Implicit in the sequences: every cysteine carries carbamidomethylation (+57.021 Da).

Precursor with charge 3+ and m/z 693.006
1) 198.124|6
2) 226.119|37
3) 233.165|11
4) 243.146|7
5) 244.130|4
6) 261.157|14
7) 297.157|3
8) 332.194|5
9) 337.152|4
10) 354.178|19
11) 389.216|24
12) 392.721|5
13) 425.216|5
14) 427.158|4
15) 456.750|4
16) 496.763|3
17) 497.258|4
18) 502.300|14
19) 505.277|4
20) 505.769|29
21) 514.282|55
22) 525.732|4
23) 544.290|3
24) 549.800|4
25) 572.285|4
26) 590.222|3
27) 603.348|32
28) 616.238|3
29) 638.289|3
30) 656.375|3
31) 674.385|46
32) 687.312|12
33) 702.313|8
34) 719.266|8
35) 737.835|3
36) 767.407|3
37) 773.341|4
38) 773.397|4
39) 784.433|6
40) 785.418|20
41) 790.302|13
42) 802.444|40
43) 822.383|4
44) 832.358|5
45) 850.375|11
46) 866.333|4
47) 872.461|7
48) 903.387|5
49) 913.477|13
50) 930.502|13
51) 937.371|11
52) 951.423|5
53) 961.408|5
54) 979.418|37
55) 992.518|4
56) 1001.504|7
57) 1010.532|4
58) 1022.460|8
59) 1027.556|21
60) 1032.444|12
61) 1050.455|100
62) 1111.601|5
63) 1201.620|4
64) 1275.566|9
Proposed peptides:
#1 LFSSHDYEAPQQATLGANK (0.99)
PTMs: none; Elemental formula: C91H137N25O31; Backbone bonds with an ion: 13 of 18; Source protein: peptidylprolyl isomerase (Fkbp10, G3HLV1); Neutral mass: 2075.996 Da
Peak annotations:
1) 198.124|6 internal-PQ-CO
2) 226.119|37 internal-PQ
3) 233.165|11 a2
4) 243.146|7 y2-H2O
5) 244.130|4 y2-NH3
6) 261.157|14 b2
7) 297.157|3 internal-APQ
8) 332.194|5 y3
9) 337.152|4 ?
10) 354.178|19 internal-PQQ
11) 389.216|24 y4
12) 392.721|5 y8-H2O^2
13) 425.216|5 internal-APQQ
14) 427.158|4 internal-SSHD
15) 456.750|4 y9-H2O^2
16) 496.763|3 ?
17) 497.258|4 ?
18) 502.300|14 y5
19) 505.277|4 y10-H2O^2
20) 505.769|29 y10-NH3^2
21) 514.282|55 y10^2
22) 525.732|4 b9^2
23) 544.290|3 a5
24) 549.800|4 y11^2
25) 572.285|4 b5
26) 590.222|3 ?
27) 603.348|32 y6
28) 616.238|3 ?
29) 638.289|3 b11^2
30) 656.375|3 y7-H2O
31) 674.385|46 y7
32) 687.312|12 b6
33) 702.313|8 b12^2
34) 719.266|8 ?
35) 737.835|3 b13^2
36) 767.407|3 ?
37) 773.341|4 ?
38) 773.397|4 ?
39) 784.433|6 y8-H2O
40) 785.418|20 y8-NH3
41) 790.302|13 ?
42) 802.444|40 y8
43) 822.383|4 a7
44) 832.358|5 b7-H2O
45) 850.375|11 b7
46) 866.333|4 ?
47) 872.461|7 ?
48) 903.387|5 ?
49) 913.477|13 y9-NH3
50) 930.502|13 y9
51) 937.371|11 ?
52) 951.423|5 a8
53) 961.408|5 b8-H2O
54) 979.418|37 b8
55) 992.518|4 ?
56) 1001.504|7 ?
57) 1010.532|4 y10-NH3
58) 1022.460|8 a9
59) 1027.556|21 y10
60) 1032.444|12 b9-H2O
61) 1050.455|100 b9
62) 1111.601|5 ?
63) 1201.620|4 ?
64) 1275.566|9 b11
Likely also present: IASLEVENQNLR/2 at m/z 693.37, with 773.40 y6, 872.46 y7, 1001.50 y8, 1201.62 y10

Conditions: The material is from Cricetulus griseus. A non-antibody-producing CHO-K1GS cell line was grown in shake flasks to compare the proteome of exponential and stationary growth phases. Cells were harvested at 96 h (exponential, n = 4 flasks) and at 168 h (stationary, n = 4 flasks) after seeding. Protease for the digest: trypsin. The instrument in this experiment was Orbitrap Eclipse; ions were fragmented by HCD.